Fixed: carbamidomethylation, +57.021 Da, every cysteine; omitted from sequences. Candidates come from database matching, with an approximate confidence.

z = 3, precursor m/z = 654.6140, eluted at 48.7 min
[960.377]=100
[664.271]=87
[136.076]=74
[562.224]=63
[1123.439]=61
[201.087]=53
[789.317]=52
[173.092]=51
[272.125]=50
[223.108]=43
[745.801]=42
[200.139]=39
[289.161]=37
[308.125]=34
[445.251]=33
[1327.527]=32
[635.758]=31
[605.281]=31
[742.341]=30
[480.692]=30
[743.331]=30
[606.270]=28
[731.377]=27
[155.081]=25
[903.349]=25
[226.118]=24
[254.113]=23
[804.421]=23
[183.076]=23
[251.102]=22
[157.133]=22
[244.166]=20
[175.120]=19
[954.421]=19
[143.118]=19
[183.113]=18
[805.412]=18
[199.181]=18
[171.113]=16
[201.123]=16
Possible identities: no reliable match
Precursor neutral mass: 1960.820 Da

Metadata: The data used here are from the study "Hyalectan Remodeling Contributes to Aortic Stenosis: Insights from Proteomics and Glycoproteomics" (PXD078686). Sample species: Homo sapiens. Experimental condition: material: aortic valve leaflet; extract: 4 M guanidine hydrochloride extract (core matrisome), deglycosylated. The proteins underwent trypsin digestion. Fragmentation was carried out by HCD, with Q Exactive HF as the instrument.